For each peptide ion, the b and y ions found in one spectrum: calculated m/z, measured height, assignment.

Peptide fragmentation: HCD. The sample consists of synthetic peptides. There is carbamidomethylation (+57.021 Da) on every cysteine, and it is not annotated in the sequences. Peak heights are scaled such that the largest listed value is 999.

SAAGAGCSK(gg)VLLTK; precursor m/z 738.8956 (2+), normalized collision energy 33
1119.6190|999 = y9;248.1605|809 = y2
159.0764|699 = b2;361.2445|549 = y3
474.3286|549 = y4;902.5670|470 = y7
1247.6776|470 = y11;147.1128|380 = y1
659.8610|360 = y12^2;624.3425|350 = y11^2
287.1350|340 = b4;573.3970|310 = y5
1062.5975|280 = y8;230.1135|250 = b3
1190.6561|250 = y10;560.3132|220 = y9^2
595.8317|200 = y10^2;358.1721|170 = b5
1318.7147|170 = y12;531.8024|140 = y8^2
1003.4625|90 = b10;1116.5466|90 = b11
1229.6307|90 = b12;615.3190|50 = b12^2
575.2242|40 = b7;695.3796|40 = y13^2
904.3942|40 = b9;415.1936|30 = b6
451.7871|30 = y7^2

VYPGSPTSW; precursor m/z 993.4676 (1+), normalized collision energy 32
731.3359|999 = y7;490.2296|649 = y4
292.1292|220 = y2;577.2617|120 = y5
205.0972|70 = y1;894.3992|60 = y8
263.1390|50 = b2;393.1768|50 = y3

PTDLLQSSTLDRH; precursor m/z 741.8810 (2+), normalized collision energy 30
943.4592|999 = y8;427.2187|919 = b4
815.4006|899 = y7;314.1347|889 = b3
1056.5432|519 = y9;540.3028|430 = b5
728.3686|320 = y6;312.1779|250 = y2
693.3546|210 = y12^2;668.3614|180 = b6
642.8307|170 = y11^2;156.0768|160 = y1
199.1077|160 = b2;641.3365|150 = y5
1284.6543|150 = y11;1169.6273|120 = y10
585.3173|90 = y10^2;664.3463|90 = b12^2
1327.6852|70 = b12;1385.7019|70 = y12
755.3934|50 = b7;1171.5841|30 = b11
842.4254|10 = b8

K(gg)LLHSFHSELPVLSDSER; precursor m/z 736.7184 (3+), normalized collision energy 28
902.4578|999 = y8;653.8488|529 = b10^2
597.3067|490 = b9^2;451.7325|260 = y8^2
706.3366|240 = y6;593.2526|130 = y5
805.4050|110 = y7;1306.6902|110 = b10
926.9630|100 = y16^2;489.2694|90 = b7^2
532.7855|90 = b8^2;702.3751|90 = b11^2
1015.5419|90 = y9;391.1936|80 = y3
1231.6165|80 = y11;870.4210|70 = y15^2
751.9094|60 = b12^2;909.4809|60 = b15^2
977.5316|60 = b7;1144.5845|60 = y10
469.3133|50 = b3;356.2292|40 = b2
1193.6062|40 = b9;175.1190|30 = y1
506.2205|30 = y4;508.2746|30 = y9^2
684.8413|30 = y12^2;801.8915|30 = y14^2
808.4514|30 = b13^2;840.4727|30 = b6
983.5051|30 = y17^2;606.3722|20 = b4

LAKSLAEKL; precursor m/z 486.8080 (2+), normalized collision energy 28
430.2660|999 = y8^2;394.7475|899 = y7^2
660.3926|829 = y6;788.4876|729 = y7
713.4192|559 = b7;859.5247|440 = y8
260.1969|380 = y2;185.1284|330 = b2
421.2607|240 = b8^2;460.2766|220 = y4
400.2554|170 = b4;573.3607|170 = y5
584.3766|170 = b6;132.1019|120 = y1
389.2395|120 = y3;513.3395|110 = b5
841.5142|110 = b8;313.2234|80 = b3
357.2133|20 = b7^2

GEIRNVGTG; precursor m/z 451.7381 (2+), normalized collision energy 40
570.2994|999 = b5;456.2565|539 = b4
177.0870|460 = y2;726.3893|450 = b7
187.0713|270 = b2;716.4050|230 = y7
603.3209|200 = y6;669.3679|180 = b6
234.1084|60 = y3

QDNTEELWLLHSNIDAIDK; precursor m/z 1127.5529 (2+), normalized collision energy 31
1012.5058|999 = y9;262.1397|726 = y2
1125.5898|666 = y10;446.2609|596 = y4
875.4469|585 = y8;1238.6740|504 = y11
1424.7533|434 = y12;561.2878|383 = y5
375.2238|293 = y3;147.1128|202 = y1
788.4149|202 = y7;717.2686|172 = b6
1006.0102|161 = y17^2;244.0928|151 = b2
358.1357|151 = b3;830.3527|141 = b7
1537.8373|131 = y13;459.1834|121 = b4
588.2260|111 = b5;1129.5160|111 = b9
674.3719|101 = y6;1016.4319|101 = b8
1379.6591|61 = b11;1666.8799|61 = y14
769.4223|30 = y13^2;904.9261|30 = b15^2
1054.5001|30 = b18^2;1063.5237|30 = y18^2
1242.6001|30 = b10;712.8802|20 = y12^2
833.9436|20 = y14^2

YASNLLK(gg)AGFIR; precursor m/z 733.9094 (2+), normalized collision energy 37
918.5519|999 = y7;805.4679|959 = y6
563.3300|849 = y5;492.2929|400 = y4
1031.6360|370 = y8;235.1077|360 = b2
1232.7109|360 = y10;175.1190|250 = y1
1145.6790|190 = y9;549.2667|90 = b5
322.1397|80 = b3;288.2030|70 = y2
1303.7480|70 = y11;435.2714|60 = y3
436.1827|50 = b4;459.7796|50 = y7^2
403.2376|20 = y6^2;516.3217|20 = y8^2
662.3508|20 = b6